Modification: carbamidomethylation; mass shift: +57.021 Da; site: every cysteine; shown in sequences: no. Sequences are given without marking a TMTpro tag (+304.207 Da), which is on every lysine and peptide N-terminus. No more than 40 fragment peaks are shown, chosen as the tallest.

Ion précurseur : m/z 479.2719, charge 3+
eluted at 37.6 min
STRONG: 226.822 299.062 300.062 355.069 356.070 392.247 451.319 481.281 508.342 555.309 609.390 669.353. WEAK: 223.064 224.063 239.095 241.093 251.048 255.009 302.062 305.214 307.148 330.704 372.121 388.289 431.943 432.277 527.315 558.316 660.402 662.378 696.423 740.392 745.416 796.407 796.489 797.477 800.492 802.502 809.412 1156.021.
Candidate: SYNASTGK (almost certain)
Formula: C50[13C]14H104N12[15N]4O20
Calculated mass: 1434.7964 Da
Explained intensity: 38%
Bonds covered: 7 of 7
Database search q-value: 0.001
Protein: Cell wall surface anchor family protein (Bd2439, Q6MKF5)
Ion assignments:
305.214,cleaved tag
392.247,b1
451.319,y1
508.342,y2
527.315,a2
555.309,b2
609.390,y3
669.353,b3
696.423,y4
740.392,b4
809.412,b5-H2O

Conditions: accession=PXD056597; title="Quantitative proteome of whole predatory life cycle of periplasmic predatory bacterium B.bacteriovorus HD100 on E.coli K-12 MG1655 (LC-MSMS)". The origin of the sample is Bdellovibrio bacteriovorus HD100. Recorded for this sample: strain: HD100 and K-12 MG1655; material: cell pellet; genotype: wild type; medium: Ca/HEPES buffer. The peptides come from proteins digested with trypsin. Acquired on Orbitrap Fusion Lumos.